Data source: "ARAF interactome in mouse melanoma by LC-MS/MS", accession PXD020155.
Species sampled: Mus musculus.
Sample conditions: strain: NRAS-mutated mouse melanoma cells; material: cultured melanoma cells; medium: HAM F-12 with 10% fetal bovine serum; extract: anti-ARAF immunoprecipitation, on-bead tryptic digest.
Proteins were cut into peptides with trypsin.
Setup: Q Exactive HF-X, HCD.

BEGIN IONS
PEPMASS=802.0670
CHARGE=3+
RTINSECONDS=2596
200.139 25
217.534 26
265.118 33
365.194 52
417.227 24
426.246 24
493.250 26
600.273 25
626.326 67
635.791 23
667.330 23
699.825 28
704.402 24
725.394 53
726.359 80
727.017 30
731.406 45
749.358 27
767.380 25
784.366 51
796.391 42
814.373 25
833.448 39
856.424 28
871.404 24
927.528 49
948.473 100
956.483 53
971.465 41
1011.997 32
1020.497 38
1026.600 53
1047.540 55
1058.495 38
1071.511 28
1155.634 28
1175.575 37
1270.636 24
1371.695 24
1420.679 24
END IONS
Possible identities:
1. NLHQSGFSLSGTQVDEGVRSASK (probable, 90%)
PTMs: none | Molecular formula: C100H162N32O37 | Calculated mass: 2403.1779 Da | Mass error: +0.5 ppm | Intensity explained: 50% | Cleavages seen: 11 of 22 | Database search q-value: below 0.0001 | Precursor neutral mass: 2403.179 Da | Order taken from the database: N1-L2, S5-F7, G11-Q13, G17-K23
Ion assignments: y7 at 704.402, y8 at 833.448, y8 2+ at 417.227, y9 at 948.473, y10 at 1047.540, y13 2+ at 667.330, y14 at 1420.679, y19 2+ at 956.483, y20 2+ at 1020.497, y21 3+ at 726.359, b3 at 365.194, b4 at 493.250, b7 at 784.366, b8 at 871.404, b10 at 1071.511, y20-NH3 2+ at 1011.997, a2 at 200.139, prec-NH3 3+ at 796.391